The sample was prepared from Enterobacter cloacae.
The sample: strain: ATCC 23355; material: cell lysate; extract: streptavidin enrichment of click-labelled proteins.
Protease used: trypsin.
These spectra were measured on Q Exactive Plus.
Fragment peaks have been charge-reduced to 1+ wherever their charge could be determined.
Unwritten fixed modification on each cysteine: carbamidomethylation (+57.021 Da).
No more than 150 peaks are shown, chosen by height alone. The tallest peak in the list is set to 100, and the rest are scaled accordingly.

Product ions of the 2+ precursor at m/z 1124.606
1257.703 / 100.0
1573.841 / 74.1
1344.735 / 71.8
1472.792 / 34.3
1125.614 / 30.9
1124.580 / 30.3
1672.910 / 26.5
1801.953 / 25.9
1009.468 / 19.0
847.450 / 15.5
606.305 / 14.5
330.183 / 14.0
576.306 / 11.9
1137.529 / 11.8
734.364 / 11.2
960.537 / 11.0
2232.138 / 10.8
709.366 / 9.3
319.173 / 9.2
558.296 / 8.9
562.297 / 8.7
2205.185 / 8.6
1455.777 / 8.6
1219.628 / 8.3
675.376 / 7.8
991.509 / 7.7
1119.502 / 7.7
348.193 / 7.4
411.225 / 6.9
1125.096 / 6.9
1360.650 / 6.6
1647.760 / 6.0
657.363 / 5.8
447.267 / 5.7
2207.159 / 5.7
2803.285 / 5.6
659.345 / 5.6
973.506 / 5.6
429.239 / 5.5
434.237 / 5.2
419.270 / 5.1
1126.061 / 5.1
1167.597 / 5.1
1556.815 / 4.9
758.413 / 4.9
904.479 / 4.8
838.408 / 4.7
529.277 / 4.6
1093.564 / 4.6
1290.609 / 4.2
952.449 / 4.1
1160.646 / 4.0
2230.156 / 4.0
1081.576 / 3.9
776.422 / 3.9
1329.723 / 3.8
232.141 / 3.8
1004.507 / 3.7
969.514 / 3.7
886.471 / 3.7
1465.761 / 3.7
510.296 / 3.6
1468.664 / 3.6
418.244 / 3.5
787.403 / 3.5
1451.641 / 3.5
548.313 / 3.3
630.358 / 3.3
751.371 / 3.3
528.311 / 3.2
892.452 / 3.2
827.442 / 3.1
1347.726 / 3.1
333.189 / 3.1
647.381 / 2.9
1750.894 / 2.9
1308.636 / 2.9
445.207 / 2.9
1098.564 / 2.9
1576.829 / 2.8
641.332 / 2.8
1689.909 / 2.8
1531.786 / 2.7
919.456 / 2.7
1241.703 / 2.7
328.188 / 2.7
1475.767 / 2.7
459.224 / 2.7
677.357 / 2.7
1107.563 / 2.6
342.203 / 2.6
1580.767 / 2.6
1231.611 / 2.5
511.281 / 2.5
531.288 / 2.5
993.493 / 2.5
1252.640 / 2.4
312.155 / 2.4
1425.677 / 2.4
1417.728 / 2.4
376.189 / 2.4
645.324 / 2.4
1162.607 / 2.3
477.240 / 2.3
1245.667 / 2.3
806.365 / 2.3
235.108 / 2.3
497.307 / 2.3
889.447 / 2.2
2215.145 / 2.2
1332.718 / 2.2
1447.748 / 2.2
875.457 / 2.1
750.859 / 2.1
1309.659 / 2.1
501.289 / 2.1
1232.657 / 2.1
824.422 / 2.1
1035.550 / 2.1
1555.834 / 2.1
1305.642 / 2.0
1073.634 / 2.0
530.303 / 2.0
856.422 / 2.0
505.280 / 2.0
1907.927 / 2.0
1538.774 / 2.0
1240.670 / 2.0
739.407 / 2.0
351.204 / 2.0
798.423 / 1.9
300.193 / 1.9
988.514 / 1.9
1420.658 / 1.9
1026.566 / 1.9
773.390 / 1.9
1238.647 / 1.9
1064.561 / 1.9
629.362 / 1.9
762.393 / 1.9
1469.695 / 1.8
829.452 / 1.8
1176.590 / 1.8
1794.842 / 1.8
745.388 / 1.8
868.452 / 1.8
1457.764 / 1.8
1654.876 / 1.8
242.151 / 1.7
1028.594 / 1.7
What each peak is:
235.108 b2
242.151 int. LQ
300.193 int. SLV
319.173 y3
328.188 int. VEV
330.183 b3-18
342.203 int. LVE
348.193 b3
418.244 y4
419.270 a4
429.239 int. SLVE
447.267 b4
528.311 y10-18^2
548.313 a5
558.296 b5-18
576.306 b5
606.305 y6
647.381 a6
657.363 b6-18
675.376 b6
734.364 y7
758.413 b7-18
776.422 b7
847.450 y8
886.471 b8-18
904.479 b8
960.537 y9
973.506 b9-18
991.509 b9
1160.646 y11
1240.670 y12-17
1257.703 y12
1344.735 y13
1455.777 y14-17
1472.792 y14
1555.834 y15-18
1556.815 y15-17
1573.841 y15
1672.910 y16
1801.953 y17
Top hit: FSLVEVTQSPSLLLQGMVGSR [0.99]
Modifications: none | Theoretical neutral mass: 2247.1933 Da | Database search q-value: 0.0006 | Protein's organism: Enterobacter cloacae | Neutral mass: 2247.197 Da